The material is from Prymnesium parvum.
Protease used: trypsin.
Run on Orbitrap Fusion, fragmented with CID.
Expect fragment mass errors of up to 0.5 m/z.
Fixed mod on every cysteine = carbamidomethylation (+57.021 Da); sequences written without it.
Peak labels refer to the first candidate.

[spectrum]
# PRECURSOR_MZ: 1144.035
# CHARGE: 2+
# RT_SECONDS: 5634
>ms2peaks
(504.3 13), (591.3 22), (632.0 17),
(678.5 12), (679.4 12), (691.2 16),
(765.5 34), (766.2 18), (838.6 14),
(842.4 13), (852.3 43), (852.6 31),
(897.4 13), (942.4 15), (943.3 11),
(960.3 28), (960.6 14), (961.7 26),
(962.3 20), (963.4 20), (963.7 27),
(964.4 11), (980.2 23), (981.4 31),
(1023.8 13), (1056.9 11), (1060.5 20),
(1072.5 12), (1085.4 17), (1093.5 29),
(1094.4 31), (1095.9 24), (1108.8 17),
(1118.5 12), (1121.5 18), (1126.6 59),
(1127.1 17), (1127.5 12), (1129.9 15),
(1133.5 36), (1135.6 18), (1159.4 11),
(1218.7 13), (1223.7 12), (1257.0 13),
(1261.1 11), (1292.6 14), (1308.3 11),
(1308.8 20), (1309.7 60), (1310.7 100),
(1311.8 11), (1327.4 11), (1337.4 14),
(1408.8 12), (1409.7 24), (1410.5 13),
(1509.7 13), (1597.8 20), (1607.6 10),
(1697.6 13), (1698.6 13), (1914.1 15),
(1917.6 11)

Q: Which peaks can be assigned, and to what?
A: 504.3 y4, 591.3 y5 +S, 678.5 y6 +S, 765.5 y7 +S, 852.3 y8 +S, 980.2 y9 +Q, 1093.5 y10 +L, 1309.7 y12 +SE, 1408.8 y13 +V, 1509.7 y14 +T, 1056.9 y20^2, 691.2 b7, 962.3 y9-H2O, 1292.6 y12-NH3, 960.3 b10-H2O

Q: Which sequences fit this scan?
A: SSLSGMQSTVSELQSSSSELSR
Match probability: 0.99
Other candidates: none